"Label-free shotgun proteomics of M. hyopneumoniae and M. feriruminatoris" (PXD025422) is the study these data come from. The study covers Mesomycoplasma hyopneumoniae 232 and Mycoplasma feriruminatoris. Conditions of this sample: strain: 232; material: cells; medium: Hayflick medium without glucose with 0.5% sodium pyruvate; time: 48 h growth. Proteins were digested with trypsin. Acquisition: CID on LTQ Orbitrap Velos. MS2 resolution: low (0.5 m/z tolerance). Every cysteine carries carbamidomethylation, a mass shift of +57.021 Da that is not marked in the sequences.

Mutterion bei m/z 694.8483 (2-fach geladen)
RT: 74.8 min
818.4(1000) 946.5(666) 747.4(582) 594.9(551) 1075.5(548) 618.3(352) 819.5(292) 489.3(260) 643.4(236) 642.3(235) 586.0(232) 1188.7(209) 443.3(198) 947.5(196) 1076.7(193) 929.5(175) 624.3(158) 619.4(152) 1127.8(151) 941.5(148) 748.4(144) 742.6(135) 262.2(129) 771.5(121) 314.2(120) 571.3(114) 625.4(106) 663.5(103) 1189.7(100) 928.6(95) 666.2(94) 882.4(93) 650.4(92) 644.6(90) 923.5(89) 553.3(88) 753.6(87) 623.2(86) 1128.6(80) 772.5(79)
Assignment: SLLEQAEENIDK (almost certain, 99%)
PTMs: none | Share of listed intensity explained: 77% | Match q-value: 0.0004
Fragment ions:
818.4(1000)[y7] 946.5(666)[y8] 747.4(582)[y6] 594.9(551)[y10++] 1075.5(548)[y9] 618.3(352)[y5] 819.5(292)[y7 isotope] 489.3(260)[y4] 643.4(236)[n/a] 642.3(235)[b6] 586.0(232)[n/a] 1188.7(209)[y10] 443.3(198)[b4] 947.5(196)[y8 isotope] 1076.7(193)[y9 isotope] 929.5(175)[y8-NH3] 624.3(158)[b6-H2O] 619.4(152)[y5 isotope] 1127.8(151)[n/a] 941.5(148)[n/a] 748.4(144)[y6 isotope] 742.6(135)[n/a] 262.2(129)[y2] 771.5(121)[b7] 314.2(120)[b3] 571.3(114)[b5] 625.4(106)[n/a] 663.5(103)[n/a] 1189.7(100)[y10 isotope] 928.6(95)[n/a] 666.2(94)[n/a] 882.4(93)[n/a] 650.4(92)[n/a] 644.6(90)[n/a] 923.5(89)[n/a] 553.3(88)[b5-H2O] 753.6(87)[n/a] 623.2(86)[n/a] 1128.6(80)[n/a] 772.5(79)[n/a]